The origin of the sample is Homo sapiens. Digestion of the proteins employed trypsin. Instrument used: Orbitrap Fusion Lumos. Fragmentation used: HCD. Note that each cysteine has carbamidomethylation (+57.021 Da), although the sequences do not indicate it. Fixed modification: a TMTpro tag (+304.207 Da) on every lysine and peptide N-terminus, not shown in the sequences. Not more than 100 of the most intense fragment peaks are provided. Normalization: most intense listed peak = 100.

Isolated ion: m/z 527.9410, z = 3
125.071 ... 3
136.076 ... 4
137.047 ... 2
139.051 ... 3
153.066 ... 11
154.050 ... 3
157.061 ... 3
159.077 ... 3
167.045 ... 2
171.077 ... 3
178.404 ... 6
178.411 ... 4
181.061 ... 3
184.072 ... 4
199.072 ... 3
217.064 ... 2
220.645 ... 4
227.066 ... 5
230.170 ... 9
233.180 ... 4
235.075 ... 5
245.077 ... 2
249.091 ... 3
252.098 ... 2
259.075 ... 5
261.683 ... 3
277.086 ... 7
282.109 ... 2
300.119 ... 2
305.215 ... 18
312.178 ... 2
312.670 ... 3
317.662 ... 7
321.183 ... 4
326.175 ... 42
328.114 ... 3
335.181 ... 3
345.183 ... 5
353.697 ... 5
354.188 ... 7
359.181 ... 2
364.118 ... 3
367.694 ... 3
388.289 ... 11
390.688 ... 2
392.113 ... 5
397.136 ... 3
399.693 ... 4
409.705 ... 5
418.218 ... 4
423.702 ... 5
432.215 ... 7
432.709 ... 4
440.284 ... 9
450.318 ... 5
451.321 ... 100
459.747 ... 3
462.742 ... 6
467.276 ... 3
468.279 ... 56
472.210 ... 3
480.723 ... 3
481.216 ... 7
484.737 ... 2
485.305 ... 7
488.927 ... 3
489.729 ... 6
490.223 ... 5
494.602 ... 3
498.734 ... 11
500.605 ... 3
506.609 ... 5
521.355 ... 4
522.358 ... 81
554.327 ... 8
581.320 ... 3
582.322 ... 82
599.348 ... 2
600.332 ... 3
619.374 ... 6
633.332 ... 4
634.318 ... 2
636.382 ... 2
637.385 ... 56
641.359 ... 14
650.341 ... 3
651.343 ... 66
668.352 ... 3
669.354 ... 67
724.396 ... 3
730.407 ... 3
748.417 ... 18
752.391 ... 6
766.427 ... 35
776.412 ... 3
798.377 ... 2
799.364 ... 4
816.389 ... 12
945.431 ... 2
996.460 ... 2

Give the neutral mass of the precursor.
Taking the proton mass 1.00728 off the m/z and then multiplying by 3 gives 1580.801 Da.

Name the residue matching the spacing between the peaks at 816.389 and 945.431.
Gap of 129.042 observed, consistent with residue mass 129.043 for glutamate (E).

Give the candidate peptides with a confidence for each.
YNSM(+15.99)EDAK
Reliability: confident

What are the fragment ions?
136.076 imm(Y), 217.064 SM(+15.99)-18 internal, 227.066 ED-18 internal, 235.075 SM(+15.99) internal, 245.077 ED internal, 249.091 M(+15.99)E-28 internal, 259.075 M(+15.99)E-18 internal, 261.683 y2^2, 277.086 M(+15.99)E internal, 305.215 whole tag, 364.118 SM(+15.99)E internal, 392.113 M(+15.99)ED internal, 440.284 a1, 451.321 y1, 468.279 b1, 506.609 parent-64^3, 522.358 y2, 554.327 a2, 582.322 b2, 619.374 y3-18, 637.385 y3, 641.359 a3, 651.343 b3-18, 669.354 b3, 748.417 y4-18, 752.391 b4-64, 766.427 y4, 798.377 b4-18, 799.364 b4-17, 816.389 b4, 945.431 b5, 996.460 b6-64

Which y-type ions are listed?
y1, y2, y3 and y4.